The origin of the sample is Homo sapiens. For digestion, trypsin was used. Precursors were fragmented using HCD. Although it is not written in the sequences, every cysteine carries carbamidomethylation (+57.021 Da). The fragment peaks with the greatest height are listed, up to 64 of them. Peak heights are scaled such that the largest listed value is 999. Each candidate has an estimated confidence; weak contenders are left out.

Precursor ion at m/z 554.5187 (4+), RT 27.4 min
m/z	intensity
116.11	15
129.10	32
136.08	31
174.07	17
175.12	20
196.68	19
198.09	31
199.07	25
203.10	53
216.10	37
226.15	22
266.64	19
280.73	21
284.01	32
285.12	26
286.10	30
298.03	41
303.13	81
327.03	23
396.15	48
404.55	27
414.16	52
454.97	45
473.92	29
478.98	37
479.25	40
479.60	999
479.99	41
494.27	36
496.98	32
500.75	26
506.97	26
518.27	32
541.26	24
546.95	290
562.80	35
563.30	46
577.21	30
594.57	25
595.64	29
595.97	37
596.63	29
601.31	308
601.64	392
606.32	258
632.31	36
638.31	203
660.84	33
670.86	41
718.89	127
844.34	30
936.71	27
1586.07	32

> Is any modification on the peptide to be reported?
Yes, namely cyclisation to pyroglutamate on the N-terminus.

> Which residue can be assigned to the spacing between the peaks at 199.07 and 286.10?
The step is 87.03; serine (S) has residue mass 87.03 and matches it.

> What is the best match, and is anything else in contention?
[-17.0265]-QSSQYSDPKSHGNRPSTTVR (99%)

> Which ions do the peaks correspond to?
479.60 [y(13) 3+], 601.64 [y(16) 3+ 13C], 601.31 [y(16) 3+], 546.95 [y(15) 3+], 606.32 [y(11) 2+], 718.89 [y(13) 2+], 303.13 [internal SSQ], 203.10 [internal TT], 414.16 [b(4)], 396.15 [b(4)-H2O], 563.30 [y(10) 2+ 13C], 216.10 [internal SQ], 494.27 [y(9) 2+], 562.80 [y(10) 2+], 136.08 [Y immonium], 198.09 [internal SQ-H2O], 286.10 [b(3)], 404.55 [y(11) 3+], 285.12 [internal SSQ-H2O], 199.07 [b(2)], 226.15 [internal PK], 175.12 [y(1)]